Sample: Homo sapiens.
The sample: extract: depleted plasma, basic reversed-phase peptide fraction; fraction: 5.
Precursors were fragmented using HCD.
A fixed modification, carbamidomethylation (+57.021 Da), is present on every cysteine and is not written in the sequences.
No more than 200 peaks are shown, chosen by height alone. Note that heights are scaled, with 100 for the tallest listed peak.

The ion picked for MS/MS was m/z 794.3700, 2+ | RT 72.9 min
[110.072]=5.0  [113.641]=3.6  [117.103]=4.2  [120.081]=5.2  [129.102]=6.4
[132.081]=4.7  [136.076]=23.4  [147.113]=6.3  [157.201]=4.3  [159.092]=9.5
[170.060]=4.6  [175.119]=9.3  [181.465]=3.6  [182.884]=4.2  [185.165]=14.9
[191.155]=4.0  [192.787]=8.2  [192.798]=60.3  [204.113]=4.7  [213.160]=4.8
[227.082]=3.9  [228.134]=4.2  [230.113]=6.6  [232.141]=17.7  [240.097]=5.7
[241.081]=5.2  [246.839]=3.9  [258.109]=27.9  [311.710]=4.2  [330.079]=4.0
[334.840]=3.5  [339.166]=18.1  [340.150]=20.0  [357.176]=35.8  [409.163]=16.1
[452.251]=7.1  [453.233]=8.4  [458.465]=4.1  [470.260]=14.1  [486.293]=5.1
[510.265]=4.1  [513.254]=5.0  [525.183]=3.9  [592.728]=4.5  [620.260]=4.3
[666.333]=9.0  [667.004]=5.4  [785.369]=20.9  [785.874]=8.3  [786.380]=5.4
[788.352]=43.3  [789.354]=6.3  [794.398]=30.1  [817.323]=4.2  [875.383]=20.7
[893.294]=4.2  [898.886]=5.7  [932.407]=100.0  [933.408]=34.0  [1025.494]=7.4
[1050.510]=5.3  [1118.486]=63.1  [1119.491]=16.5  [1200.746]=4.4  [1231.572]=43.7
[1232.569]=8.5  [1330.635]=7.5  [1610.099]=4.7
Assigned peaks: 175.119 y1; 232.141 y2; 620.260 y6; 788.352 y8; 875.383 y9; 932.407 y10; 1118.486 y11; 1231.572 y12; 1330.635 y13; 258.109 b2; 357.176 b3; 470.260 b4; 240.097 b2-H2O; 241.081 b2-NH3; 339.166 b3-H2O; 340.150 b3-NH3; 452.251 b4-H2O; 453.233 b4-NH3; 230.113 a2; 785.369 precursor-H2O++; 185.165 internal VL-CO; 213.160 internal VL; 159.092 W immonium; 785.874 precursor-H2O++ isotope; 786.380 precursor-H2O++ 2nd isotope; 789.354 y8 isotope; 933.408 y10 isotope; 1119.491 y11 isotope; 1232.569 y12 isotope
Possible sequences: {"QEVLWGSPAASDDGR": 0.99}
Molecular formula: C67H102N20O25; Monoisotopic mass: 1586.7325 Da; Precursor mass error: -4.4 ppm; Bond coverage: 9 of 14; From protein: Inter-alpha-trypsin inhibitor heavy chain H4 (ITIH4, Q14624); Protein positions: 880-894; Protein's organism: Homo sapiens